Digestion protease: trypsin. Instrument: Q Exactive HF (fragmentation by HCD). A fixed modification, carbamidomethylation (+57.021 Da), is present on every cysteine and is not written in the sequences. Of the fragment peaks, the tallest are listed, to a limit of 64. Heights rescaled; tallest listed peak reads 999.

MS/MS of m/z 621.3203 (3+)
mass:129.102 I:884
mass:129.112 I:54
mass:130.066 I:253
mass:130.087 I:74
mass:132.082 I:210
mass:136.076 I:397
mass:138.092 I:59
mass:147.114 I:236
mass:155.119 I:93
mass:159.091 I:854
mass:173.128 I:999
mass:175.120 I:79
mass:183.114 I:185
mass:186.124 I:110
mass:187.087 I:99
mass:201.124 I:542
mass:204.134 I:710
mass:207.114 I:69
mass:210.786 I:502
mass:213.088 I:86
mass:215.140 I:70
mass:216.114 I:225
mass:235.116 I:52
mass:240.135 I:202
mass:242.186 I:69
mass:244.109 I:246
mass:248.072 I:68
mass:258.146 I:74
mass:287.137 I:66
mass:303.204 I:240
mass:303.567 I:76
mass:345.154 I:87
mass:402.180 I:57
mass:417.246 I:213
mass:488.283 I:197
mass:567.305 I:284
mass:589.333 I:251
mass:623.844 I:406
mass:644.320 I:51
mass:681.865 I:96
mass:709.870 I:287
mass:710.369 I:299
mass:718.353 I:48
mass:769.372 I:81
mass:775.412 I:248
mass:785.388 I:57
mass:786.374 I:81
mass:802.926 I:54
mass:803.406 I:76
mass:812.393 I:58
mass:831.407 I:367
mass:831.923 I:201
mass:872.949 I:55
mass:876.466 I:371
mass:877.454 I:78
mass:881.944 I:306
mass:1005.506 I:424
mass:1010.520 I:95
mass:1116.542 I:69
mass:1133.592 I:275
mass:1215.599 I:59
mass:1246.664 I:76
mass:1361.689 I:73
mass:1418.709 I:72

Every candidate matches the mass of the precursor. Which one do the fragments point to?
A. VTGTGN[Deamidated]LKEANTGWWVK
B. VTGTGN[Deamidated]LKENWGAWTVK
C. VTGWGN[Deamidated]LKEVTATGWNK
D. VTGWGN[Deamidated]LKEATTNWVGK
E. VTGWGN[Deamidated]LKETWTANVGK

Answer: E
Ion types: b and y; matched: 6 for A, 6 for B, 14 for C, 16 for D and 20 for E.

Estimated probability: 98%
Marked peaks: y1-H2O at 129.102 | y1-NH3 at 130.087 | y1 at 147.114 | Imm-W at 159.091 | a2 at 173.128 | b2-H2O at 183.114 | y2-H2O at 186.124 | b2 at 201.124 | y2 at 204.134 | internal GW-CO at 216.114 | b3-H2O at 240.135 | internal LK at 242.186 | internal GW at 244.109 | b3 at 258.146 | internal TAN at 287.137 | y3 at 303.204 | internal TGW at 345.154 | internal TGWG at 402.180 | y4 at 417.246 | y5 at 488.283 | y10++ at 567.305 | y6 at 589.333 | y11++ at 623.844 | y13++ at 709.870 | y13++ isotope at 710.369 | y7 at 775.412 | y15++ at 831.407 | y16-H2O++ at 872.949 | y8 at 876.466 | y16++ at 881.944 | y9 at 1005.506 | y10 at 1133.592 | y11 at 1246.664 | y12 at 1361.689 | y13 at 1418.709